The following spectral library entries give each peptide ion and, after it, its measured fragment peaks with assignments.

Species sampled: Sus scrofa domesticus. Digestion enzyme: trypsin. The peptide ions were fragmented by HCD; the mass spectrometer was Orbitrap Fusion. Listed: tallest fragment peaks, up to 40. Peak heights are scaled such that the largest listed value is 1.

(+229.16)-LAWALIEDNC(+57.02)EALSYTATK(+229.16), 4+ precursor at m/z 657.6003
- 102.055/0.04 = E immonium
- 120.081/0.05
- 136.075/0.29 = Y immonium
- 145.097/0.05
- 173.489/0.26
- 173.499/0.13
- 199.071/0.04
- 201.123/0.04 = internal-LS
- 223.107/0.09
- 230.170/0.28 = intact tag
- 243.133/0.04 = internal-IE
- 248.180/0.06
- 290.080/0.05 = internal-C(+57.02)E
- 315.259/0.04 = a1
- 341.109/0.07
- 343.254/0.12 = b1
- 361.117/0.10 = internal-C(+57.02)EA
- 376.275/0.45 = y1
- 414.291/0.23 = b2
- 477.323/0.56 = y2
- 530.351/0.07 = y3-H2O
- 542.350/0.07
- 548.360/0.35 = y3
- 572.374/0.06 = a3
- 586.338/0.05
- 600.370/0.33 = b3
- 631.397/0.07 = y4-H2O
- 643.412/0.05 = a4
- 649.407/0.31 = y4
- 671.407/1.00 = b4
- 708.361/0.05
- 756.497/0.06 = a5
- 784.490/0.78 = b5
- 794.459/0.06 = y5-H2O
- 812.469/0.10 = y5
- 881.490/0.09 = y6-H2O
- 897.574/0.15 = b6
- 899.502/0.18 = y6
- 1012.586/0.06 = y7
- 1026.613/0.07 = b7
Posterior probability: 99%

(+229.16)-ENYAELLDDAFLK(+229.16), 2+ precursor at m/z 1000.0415
- 120.081/0.31 = F immonium
- 167.093/0.10
- 173.490/0.98
- 173.500/0.24
- 230.170/0.98 = intact tag
- 248.180/0.19
- 331.218/0.12 = a1
- 343.254/0.09
- 359.212/0.27 = b1
- 376.275/1.00 = y1
- 473.255/0.24 = b2
- 489.359/0.32 = y2
- 503.285/0.10
- 505.318/0.30
- 608.325/0.14 = a3
- 618.400/0.16
- 636.320/0.24 = b3
- 636.427/0.11 = y3
- 666.347/0.19
- 705.431/0.11
- 707.355/0.28 = b4
- 707.465/0.33 = y4
- 765.416/0.35
- 792.465/0.15
- 808.403/0.09 = a5
- 822.491/0.25 = y5
- 836.397/0.32 = b5
- 836.462/0.17
- 837.387/0.09
- 837.456/0.18
- 879.498/0.13
- 937.518/0.12 = y6
- 949.484/0.19 = b6
- 966.529/0.21
- 991.533/0.12 = precursor-NH3 2+
- 1037.569/0.11
- 1050.599/0.10 = y7
- 1064.563/0.31
- 1177.587/0.10 = b8
- 1292.624/0.11 = b9
Posterior probability: 99%

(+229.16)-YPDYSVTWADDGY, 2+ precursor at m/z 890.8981
- 120.081/0.13
- 136.075/0.25 = Y immonium
- 159.091/0.54 = W immonium
- 173.493/0.53
- 182.081/0.14 = y1
- 230.170/1.00 = intact tag
- 239.102/0.10 = y2
- 248.180/0.25
- 260.139/0.11
- 288.134/0.12
- 345.197/0.13
- 365.239/0.10 = a1
- 376.275/0.45
- 393.233/0.38 = b1
- 402.218/0.18
- 447.313/0.16
- 467.768/0.18
- 487.308/0.17
- 490.319/0.17
- 515.303/0.26
- 561.356/0.12
- 605.313/0.35 = b3
- 618.377/0.31
- 628.387/0.20
- 630.367/0.18
- 745.394/0.24
- 765.446/0.26
- 768.376/0.16 = b4
- 782.414/0.10
- 836.482/0.20
- 837.397/0.15 = b5-H2O
- 855.408/0.38 = b5
- 873.451/0.48
- 926.480/0.11 = a6
- 954.475/0.20 = b6
- 965.524/0.18
- 986.535/0.37
- 1037.513/0.18 = b7-H2O
- 1055.524/0.16 = b7
- 1099.616/0.18
Posterior probability: 99%